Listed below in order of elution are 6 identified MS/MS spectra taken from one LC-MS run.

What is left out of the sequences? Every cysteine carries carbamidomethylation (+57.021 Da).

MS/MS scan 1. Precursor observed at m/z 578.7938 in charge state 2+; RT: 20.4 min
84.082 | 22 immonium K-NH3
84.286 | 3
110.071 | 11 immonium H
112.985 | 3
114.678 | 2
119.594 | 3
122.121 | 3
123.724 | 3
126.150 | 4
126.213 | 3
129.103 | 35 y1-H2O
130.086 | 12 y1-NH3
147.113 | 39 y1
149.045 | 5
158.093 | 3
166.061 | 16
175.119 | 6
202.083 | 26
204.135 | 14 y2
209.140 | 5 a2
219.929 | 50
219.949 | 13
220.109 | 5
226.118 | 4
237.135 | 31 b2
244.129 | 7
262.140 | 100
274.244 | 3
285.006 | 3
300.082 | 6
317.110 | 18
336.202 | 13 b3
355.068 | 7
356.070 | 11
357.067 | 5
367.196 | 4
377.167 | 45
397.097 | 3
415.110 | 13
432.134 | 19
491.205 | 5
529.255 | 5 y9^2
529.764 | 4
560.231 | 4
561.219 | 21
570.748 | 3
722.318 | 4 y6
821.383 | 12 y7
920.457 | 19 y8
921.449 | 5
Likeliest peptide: VHVVEQCTGK
Estimated confidence: 0.99
Molecular formula: C48H81N15O16S | Precursor mass error: +2.1 ppm | Matched intensity: 33% | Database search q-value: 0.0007 | Taxon: Drosophila melanogaster | Order not fixed by the main ion series: E5-T8

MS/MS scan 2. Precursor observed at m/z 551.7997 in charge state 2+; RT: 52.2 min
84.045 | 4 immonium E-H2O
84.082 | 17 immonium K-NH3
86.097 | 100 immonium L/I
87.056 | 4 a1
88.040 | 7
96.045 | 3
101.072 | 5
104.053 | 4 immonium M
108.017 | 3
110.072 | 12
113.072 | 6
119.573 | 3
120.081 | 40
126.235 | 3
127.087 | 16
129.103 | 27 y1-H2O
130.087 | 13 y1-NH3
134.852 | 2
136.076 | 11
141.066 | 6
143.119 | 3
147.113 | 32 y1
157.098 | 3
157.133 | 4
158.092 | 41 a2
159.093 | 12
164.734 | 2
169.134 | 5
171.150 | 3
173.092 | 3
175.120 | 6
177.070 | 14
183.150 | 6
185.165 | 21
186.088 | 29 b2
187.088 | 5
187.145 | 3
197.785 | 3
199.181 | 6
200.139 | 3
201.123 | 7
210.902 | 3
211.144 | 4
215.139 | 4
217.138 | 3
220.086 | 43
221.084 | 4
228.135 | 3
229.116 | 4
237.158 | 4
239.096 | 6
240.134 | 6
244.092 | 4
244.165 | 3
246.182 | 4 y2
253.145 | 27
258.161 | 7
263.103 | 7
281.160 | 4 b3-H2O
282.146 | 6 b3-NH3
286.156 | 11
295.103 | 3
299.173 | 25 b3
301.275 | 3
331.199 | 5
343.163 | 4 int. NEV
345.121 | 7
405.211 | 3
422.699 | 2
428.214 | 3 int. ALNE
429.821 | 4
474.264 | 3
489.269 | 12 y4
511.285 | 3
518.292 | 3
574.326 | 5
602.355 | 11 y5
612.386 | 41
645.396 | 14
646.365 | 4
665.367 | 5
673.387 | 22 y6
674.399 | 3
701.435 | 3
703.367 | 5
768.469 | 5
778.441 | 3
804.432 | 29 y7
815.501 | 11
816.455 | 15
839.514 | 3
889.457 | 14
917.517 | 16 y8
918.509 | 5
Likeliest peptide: NALMALNEVK
Estimated confidence: 0.99
Molecular formula: C47H83N13O15S | Precursor mass error: -0.3 ppm | Matched intensity: 43% | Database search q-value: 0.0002 | Order not fixed by the main ion series: N1-A2, N7-E8

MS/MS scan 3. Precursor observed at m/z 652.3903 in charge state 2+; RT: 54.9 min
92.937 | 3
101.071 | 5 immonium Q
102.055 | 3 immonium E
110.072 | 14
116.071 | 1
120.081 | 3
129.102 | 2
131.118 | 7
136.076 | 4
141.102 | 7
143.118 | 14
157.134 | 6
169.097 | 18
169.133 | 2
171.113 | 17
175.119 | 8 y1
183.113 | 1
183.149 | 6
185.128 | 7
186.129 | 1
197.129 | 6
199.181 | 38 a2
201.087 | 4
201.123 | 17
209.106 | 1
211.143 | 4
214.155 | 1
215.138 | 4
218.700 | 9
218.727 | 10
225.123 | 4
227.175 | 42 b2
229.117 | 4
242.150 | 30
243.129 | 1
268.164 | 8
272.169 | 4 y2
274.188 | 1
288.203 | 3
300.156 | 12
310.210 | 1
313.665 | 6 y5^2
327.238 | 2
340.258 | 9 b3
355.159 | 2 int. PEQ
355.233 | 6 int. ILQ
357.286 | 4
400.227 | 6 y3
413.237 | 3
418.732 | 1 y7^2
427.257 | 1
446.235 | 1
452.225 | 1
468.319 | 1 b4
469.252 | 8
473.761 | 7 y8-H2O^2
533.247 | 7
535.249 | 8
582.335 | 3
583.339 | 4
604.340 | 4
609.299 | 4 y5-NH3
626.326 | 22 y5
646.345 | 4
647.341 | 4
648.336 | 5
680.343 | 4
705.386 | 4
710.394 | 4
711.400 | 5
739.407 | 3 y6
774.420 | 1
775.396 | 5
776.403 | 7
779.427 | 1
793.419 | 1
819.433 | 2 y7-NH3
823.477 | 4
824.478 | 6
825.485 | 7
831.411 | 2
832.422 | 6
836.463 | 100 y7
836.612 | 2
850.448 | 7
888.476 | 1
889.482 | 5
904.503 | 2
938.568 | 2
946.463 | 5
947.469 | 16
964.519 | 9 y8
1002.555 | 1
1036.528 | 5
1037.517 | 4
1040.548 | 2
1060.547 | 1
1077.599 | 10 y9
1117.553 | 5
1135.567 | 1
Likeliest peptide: LILQPLPEQPR
Estimated confidence: 0.99
Molecular formula: C60H102N16O16 | Precursor mass error: +0.1 ppm | Matched intensity: 41% | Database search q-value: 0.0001 | Order not fixed by the main ion series: P7-E8

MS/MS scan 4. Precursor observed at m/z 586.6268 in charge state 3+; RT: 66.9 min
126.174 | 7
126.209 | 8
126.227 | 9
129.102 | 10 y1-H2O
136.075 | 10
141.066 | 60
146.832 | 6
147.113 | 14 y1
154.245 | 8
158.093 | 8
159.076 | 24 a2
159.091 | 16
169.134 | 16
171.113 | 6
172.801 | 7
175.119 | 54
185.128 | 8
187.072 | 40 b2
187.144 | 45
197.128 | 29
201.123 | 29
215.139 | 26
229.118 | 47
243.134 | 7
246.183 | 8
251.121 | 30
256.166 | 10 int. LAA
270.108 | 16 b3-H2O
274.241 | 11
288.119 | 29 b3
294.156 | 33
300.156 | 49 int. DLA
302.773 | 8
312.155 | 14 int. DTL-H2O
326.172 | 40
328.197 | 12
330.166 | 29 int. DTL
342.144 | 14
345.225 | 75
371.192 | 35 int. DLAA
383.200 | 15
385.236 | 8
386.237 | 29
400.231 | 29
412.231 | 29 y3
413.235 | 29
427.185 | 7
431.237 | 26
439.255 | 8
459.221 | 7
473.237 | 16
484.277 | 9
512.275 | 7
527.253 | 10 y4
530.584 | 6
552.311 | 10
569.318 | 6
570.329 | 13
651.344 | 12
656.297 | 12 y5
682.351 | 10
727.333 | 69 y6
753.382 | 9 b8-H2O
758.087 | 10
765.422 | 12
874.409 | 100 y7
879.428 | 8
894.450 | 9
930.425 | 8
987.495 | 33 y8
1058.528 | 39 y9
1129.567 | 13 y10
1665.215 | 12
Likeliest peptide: ADTLDLAALFAEDHQK
Estimated confidence: 0.99
Molecular formula: C77H120N20O27 | Precursor mass error: -2.6 ppm | Matched intensity: 38% | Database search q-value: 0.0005 | Taxon: Drosophila melanogaster | Order not fixed by the main ion series: A1-D2, L4-L6, H14-Q15

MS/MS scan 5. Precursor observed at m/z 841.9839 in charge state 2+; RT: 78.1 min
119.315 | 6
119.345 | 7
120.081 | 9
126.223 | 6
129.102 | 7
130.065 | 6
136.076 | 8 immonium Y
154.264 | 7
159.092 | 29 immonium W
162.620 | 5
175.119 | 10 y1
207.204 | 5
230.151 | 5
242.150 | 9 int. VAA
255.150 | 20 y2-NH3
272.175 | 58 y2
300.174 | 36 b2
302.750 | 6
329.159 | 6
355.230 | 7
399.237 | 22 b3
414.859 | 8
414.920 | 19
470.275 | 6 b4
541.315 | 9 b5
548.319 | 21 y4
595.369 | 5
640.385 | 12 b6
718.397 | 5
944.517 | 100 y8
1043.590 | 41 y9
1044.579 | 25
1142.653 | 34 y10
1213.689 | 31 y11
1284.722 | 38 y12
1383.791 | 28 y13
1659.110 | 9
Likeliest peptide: WLVAAVVPIADIYPR
Estimated confidence: 0.99
Molecular formula: C82H127N19O19 | Precursor mass error: -1.4 ppm | Matched intensity: 77% | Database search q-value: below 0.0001 | Taxon: Drosophila melanogaster | Order not fixed by the main ion series: W1-L2, P8-D11, I12-Y13

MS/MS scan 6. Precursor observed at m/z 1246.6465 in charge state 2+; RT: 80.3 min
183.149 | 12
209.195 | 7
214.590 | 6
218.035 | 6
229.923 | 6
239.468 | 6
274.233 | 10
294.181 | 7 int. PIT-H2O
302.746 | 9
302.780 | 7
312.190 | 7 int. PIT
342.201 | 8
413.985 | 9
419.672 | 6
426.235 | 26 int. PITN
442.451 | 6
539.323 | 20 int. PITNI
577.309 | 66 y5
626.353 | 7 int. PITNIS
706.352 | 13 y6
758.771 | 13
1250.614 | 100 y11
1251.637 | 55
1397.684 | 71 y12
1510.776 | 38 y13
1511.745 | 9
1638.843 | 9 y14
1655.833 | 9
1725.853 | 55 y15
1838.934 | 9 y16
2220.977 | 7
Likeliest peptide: EVPITNISQIFPSNFVEPSAFR
Estimated confidence: 0.90
Molecular formula: C115H174N28O34 | Precursor mass error: +1.5 ppm | Matched intensity: 69% | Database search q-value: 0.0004 | Order not fixed by the main ion series: E1-N6, P12-V16, P18-R22

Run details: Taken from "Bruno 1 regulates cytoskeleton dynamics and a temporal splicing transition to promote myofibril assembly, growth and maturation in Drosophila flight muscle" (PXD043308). The specimen is from Drosophila melanogaster. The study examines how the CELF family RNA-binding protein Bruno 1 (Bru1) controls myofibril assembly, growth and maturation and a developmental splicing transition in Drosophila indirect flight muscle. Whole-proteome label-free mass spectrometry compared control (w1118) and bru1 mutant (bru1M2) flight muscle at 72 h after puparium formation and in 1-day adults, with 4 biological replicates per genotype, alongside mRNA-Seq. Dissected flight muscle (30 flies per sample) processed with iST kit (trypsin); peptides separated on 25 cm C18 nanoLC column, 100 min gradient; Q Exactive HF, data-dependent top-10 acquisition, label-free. Experimental condition: material: flight muscle. Digested with trypsin. The instrument was Q Exactive HF, and the fragmentation method was HCD.